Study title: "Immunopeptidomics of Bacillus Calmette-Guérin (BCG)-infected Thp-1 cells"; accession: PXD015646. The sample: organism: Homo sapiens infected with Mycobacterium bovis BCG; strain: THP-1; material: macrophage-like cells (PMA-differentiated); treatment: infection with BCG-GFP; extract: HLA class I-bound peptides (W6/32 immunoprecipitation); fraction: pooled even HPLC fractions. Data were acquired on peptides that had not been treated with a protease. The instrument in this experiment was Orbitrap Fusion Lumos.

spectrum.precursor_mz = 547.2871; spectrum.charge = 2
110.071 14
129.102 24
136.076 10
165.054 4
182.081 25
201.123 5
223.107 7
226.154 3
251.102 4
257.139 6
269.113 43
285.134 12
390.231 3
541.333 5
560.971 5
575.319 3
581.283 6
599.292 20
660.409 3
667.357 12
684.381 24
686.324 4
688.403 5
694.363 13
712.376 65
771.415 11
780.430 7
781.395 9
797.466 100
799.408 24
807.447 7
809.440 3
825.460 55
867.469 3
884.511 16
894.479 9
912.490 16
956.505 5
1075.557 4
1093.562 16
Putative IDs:
- HFKADLISY (confidence 99%)
Modifications: none
Chemical formula: C52H76N12O14
Precursor error: -0.7 ppm
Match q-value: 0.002
Fragment annotation:
m/z 110.071: immonium H
m/z 136.076: immonium Y
m/z 182.081: y(1)
m/z 201.123: int(IS)
m/z 251.102: y(2)-H2O
m/z 257.139: a(2)
m/z 269.113: y(2)
m/z 285.134: b(2)
m/z 581.283: b(5)-H2O
m/z 599.292: b(5)
m/z 684.381: a(6)
m/z 694.363: b(6)-H2O
m/z 712.376: b(6)
m/z 797.466: a(7)
m/z 807.447: b(7)-H2O
m/z 809.440: y(7)
m/z 825.460: b(7)
m/z 894.479: b(8)-H2O
m/z 912.490: b(8)
m/z 956.505: y(8)
m/z 1093.562: precursor